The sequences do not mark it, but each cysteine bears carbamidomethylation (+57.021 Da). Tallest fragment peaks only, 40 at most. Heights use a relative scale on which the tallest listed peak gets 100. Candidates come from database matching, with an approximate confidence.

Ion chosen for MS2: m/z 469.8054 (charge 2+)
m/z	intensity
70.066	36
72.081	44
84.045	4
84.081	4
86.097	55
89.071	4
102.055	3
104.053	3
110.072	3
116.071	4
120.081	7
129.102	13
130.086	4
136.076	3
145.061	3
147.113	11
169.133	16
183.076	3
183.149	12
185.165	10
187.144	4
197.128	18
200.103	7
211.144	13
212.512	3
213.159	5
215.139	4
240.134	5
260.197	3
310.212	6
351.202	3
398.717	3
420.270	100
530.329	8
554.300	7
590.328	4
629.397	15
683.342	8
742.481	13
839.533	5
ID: VPLVQAALK
Probability correct: 0.99
Alternatives: none
Mods: none; Theoretical neutral mass: 937.5961 Da; Precursor mass error: +0.2 ppm; Explained intensity: 85%; Bonds covered: 6 of 8; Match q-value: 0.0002; Protein: Hypoxia up-regulated 1 (CNAG_03899, J9VLF7); Residues the ladder does not order: Q5-A7
Matched peaks:
147.113,y1
260.197,y2
530.329,y5
629.397,y6
742.481,y7
839.533,y8
420.270,y8++
197.128,b2
310.212,b3
129.102,y1-H2O
130.086,y1-NH3
169.133,a2
183.149,int(PL-CO)
185.165,int(LV-CO)
200.103,int(QA)
211.144,int(PL)
213.159,int(LV)
70.066,imm. P
72.081,imm. V
84.045,imm. Q-NH3
84.081,imm. K-NH3
86.097,imm. L/I

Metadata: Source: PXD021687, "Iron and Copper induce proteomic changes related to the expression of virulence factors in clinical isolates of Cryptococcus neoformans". Taxonomy: Cryptococcus neoformans VNI. Recorded for this sample: strain: clinical isolate 2807 (VNI); material: cytoplasmic protein extract of yeast cells; medium: minimal medium. Proteins were digested with trypsin. Recorded on Q Exactive HF.